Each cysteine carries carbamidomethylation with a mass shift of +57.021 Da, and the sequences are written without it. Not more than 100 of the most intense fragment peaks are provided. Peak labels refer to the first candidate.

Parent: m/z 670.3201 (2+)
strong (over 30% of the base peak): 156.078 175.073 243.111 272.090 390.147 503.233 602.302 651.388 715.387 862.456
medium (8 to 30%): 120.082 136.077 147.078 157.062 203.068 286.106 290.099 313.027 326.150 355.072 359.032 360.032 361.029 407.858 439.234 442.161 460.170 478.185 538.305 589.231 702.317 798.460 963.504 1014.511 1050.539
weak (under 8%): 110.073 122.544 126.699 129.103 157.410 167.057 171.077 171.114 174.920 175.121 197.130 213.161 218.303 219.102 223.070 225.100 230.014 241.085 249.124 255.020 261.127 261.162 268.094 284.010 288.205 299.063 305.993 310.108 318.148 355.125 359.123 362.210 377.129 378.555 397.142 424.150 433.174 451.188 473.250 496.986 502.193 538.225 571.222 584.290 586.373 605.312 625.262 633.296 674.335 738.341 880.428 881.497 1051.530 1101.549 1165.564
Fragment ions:
156.078 y_1 +H
243.111 y_2 +S
390.147 y_3 +M(+15.99)
503.233 y_4 +L
602.302 y_5 +V
715.387 y_6 +L
862.456 y_7 +F
963.504 y_8 +T
1050.539 y_9 +S
1165.564 y_10 +D
175.073 b_2 +SS
290.099 b_3 +D
377.129 b_4 +S
478.185 b_5 +T
738.341 b_7 +FL
225.100 y_2-18
326.150 y_3-64
439.234 y_4-64
538.305 y_5-64
584.290 y_5-18
651.388 y_6-64
798.460 y_7-64
473.250 y_8-18^2
157.062 b_2-18
272.090 b_3-18
359.123 b_4-18
460.170 b_5-18
147.078 a_2
203.068 int(SD)
213.161 int(LV)
249.124 int(TF)
261.127 int(LM(+15.99))
261.162 int(FL)
362.210 int(TFL)
451.188 int(DSTF)
110.073 H immonium
120.082 F immonium
Potential peptides:
1. SSDSTFLVLM(+15.99)SH | very high, 99%
Modified residues: oxidation on M10
Elemental formula: C57H90N14O21S
Theoretical neutral mass: 1338.6126 Da

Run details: Material from Homo sapiens was analysed. Which fragmentation method? HCD.